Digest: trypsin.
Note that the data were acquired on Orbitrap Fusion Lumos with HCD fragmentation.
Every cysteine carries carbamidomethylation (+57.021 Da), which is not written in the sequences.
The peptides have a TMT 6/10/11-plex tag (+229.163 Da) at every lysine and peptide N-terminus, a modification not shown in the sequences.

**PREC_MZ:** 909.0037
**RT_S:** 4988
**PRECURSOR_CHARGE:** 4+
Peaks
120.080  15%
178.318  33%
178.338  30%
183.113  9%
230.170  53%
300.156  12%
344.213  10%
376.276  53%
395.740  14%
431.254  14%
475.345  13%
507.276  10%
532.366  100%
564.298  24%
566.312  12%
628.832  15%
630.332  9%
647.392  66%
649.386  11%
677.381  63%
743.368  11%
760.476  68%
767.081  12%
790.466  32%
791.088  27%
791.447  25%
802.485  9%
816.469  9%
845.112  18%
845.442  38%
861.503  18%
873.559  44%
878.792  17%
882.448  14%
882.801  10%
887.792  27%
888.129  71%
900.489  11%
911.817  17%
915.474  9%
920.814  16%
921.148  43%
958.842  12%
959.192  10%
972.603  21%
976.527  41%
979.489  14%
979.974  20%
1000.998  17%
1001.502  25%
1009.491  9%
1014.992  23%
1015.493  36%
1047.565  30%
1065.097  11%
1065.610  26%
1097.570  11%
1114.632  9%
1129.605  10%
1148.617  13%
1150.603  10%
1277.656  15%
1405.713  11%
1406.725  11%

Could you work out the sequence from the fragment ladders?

A neutral mass of 3631.986 Da follows from the precursor at m/z 909.0037 with charge 4+.

y ions in order from the C-terminus, measured from water plus a proton (19.018):
y1 376.276: +357.258 = K(+229.16)
y2 475.345: +99.069 = V
y3 532.366: +57.021 = G
y4 647.392: +115.026 = D
y5 760.476: +113.084 = L/I
y6 873.559: +113.083 = L/I
Gap between the last y ion and the whole peptide (MH+): 2759.43 = an unresolved gap

Reading from the N-terminal end, the b series starts at a proton (1.007):
b1 344.213: +343.206 = N with the terminal +229.16
b2 507.276: +163.063 = Y
b3 564.298: +57.022 = G
b4 677.381: +113.083 = L/I
b5 790.466: +113.085 = L/I
b6 861.503: +71.037 = A
b7 976.527: +115.024 = D
b8 1047.565: +71.038 = A
b9 1148.617: +101.052 = T
b10 1277.656: +129.039 = E
b11 1405.713: +128.057 = Q

From b 1405.713, y 873.559 and the neutral mass: 1354.73 = an unresolved gap

Result: NYGLLADATEQ<1354.73>LLDGVK, incomplete where a mass is shown. Any L could be I.

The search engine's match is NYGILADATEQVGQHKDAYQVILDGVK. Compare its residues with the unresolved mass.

VGQHK[TMT6plex]DAYQV accounts for the 1354.73 gap (calc. 1354.720).
Calculated mass 3631.982 Da; observed 3631.986 Da.

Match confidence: firm
Peaks accounted for: y3 at 532.366, b20^3+ 13C at 888.129, y5 at 760.476, y4 at 647.392, b4 at 677.381, cleaved tag at 230.170, y1 at 376.276, y6 at 873.559, b21^3+ 13C at 921.148, b7 at 976.527, b19^3+ 13C at 845.442, b5 at 790.466, b8 at 1047.565, b20^3+ at 887.792, b3 at 564.298, b6 at 861.503, b19^3+ at 845.112, b21^3+ at 920.814, b10 at 1277.656, y2 at 475.345, b9 at 1148.617, internal LAD at 300.156, b17^3+ at 767.081, b11 13C at 1406.725, b11 at 1405.713, a4 at 649.386, b1 at 344.213, b2 at 507.276